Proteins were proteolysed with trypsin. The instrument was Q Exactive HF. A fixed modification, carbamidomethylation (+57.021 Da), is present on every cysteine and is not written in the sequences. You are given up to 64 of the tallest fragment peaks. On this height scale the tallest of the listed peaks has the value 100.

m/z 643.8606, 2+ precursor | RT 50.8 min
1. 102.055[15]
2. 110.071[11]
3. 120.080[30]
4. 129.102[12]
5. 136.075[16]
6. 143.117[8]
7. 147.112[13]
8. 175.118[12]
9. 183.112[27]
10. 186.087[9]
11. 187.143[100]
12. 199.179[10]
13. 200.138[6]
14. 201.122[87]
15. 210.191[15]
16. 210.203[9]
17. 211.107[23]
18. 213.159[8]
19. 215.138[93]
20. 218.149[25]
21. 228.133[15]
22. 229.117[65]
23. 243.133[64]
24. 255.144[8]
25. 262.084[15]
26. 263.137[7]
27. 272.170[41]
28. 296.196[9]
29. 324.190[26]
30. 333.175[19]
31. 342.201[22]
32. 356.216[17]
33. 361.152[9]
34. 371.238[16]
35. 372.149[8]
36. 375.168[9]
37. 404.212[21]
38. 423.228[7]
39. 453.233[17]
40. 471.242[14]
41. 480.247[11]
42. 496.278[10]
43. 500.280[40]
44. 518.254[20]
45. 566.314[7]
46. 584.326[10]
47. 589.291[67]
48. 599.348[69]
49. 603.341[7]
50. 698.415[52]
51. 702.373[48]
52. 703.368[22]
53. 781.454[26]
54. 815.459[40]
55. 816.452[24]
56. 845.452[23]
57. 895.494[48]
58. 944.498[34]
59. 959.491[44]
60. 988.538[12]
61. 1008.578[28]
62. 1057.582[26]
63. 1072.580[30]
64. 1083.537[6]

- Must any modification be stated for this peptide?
  Yes, as follows: oxidation on M5.

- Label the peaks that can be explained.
  175.12 is y1, 272.17 is y2, 371.24 is y3, 500.28 is y4, 599.35 is y5, 698.42 is y6, 845.45 is y7, 423.23 is y7 2+, 959.49 is y8, 480.25 is y8 2+, 1072.58 is y9, 215.14 is b2, 255.14 is y2-NH3, 781.45 is y7-CH4SO, 895.49 is y8-CH4SO, 471.24 is y8-H2O 2+, 1008.58 is y9-CH4SO, 584.33 is y10-H2O 2+, 187.14 is a2, 361.15 is NM[Oxidation]V internal, 375.17 is LNM[Oxidation] internal, 102.06 is Imm-E

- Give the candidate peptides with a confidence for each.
  TLLNM[Oxidation]VVEVPR, probability 99%
Probably co-isolated: EVLELIANADAK (2+, m/z 643.35): 147.11 is y1, 218.15 is y2, 229.12 is b2, 333.18 is y3, 342.20 is b3, 404.21 is y4, 518.25 is y5, 589.29 is y6, 702.37 is y7, 815.46 is y8, 944.50 is y9, 1057.58 is y10